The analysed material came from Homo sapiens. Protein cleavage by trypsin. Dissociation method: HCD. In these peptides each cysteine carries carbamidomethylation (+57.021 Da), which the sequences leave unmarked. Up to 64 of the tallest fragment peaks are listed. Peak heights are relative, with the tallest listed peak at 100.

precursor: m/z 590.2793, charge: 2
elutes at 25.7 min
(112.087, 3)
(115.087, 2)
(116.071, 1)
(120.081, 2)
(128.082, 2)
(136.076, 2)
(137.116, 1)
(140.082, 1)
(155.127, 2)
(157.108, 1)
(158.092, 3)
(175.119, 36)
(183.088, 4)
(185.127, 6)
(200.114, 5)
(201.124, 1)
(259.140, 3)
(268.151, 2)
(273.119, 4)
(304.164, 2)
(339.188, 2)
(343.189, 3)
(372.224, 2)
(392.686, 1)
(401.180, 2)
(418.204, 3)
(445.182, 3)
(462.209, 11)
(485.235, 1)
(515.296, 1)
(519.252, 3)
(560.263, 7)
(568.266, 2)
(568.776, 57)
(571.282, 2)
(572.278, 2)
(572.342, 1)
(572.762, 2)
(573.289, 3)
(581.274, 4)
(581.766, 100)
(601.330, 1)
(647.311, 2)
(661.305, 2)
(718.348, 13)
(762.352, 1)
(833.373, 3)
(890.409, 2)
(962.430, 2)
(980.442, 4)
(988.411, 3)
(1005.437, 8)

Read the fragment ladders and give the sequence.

The precursor, m/z 590.2793 with charge state 2+, has neutral mass 1178.544 Da.

y ions in order from the C-terminus, measured from water plus a proton (19.018):
y1 175.119: +156.101 = R
y? 418.204: +243.085 = a gap (could be D + Q, or E + N, or G + W, in either order)
y? 519.252: +101.048 = T
y? 647.311: +128.059 = Q
y? 718.348: +71.037 = A
y? 833.373: +115.025 = D
y? 980.442: +147.069 = F
Taking the last y ion from MH+ leaves 199.11 = a gap (could be A + Q, in either order)

Start at 1.007 (a proton) and follow the b series from the N-terminus:
b? 200.114: +199.107 = a gap (could be A + Q, in either order)
b? 462.209: +262.095 = a gap (could be D + F, or M + M, in either order)
b? 661.305: +199.096 = a gap (could be A + Q, in either order)
b? 762.352: +101.047 = T
b? 890.409: +128.057 = a gap (could be Q, or A + G, in either order)
b? 1005.437: +115.028 = D
Remainder from the last b ion to MH+ minus water: 156.10 = R

Sequence with mass gaps: {199.107}FDAQT{128.057}DR.

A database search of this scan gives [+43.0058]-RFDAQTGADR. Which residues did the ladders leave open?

[+43.0058]-R weighs 199.107, for the gap of 199.107.
GA weighs 128.059, for the gap of 128.057.
The peptide's calculated mass is 1178.543 Da.

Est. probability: 0.99
Fragment annotation:
p-NH3++: 581.766
y1: 175.119
y7: 718.348
b3: 462.209
b9: 1005.437
b1: 200.114
p-H2O++: 581.274
y9: 980.442
y2-NH3: 273.119
y4: 418.204
immonium R-NH3: 112.087
y1-NH3: 158.092
y5: 519.252
b3-NH3: 445.182
b9-NH3: 988.411
y8: 833.373
immonium F: 120.081
y6: 647.311
b8: 890.409
y9-H2O: 962.430
b5: 661.305
y4-NH3: 401.180
y1-H2O: 157.108
b6: 762.352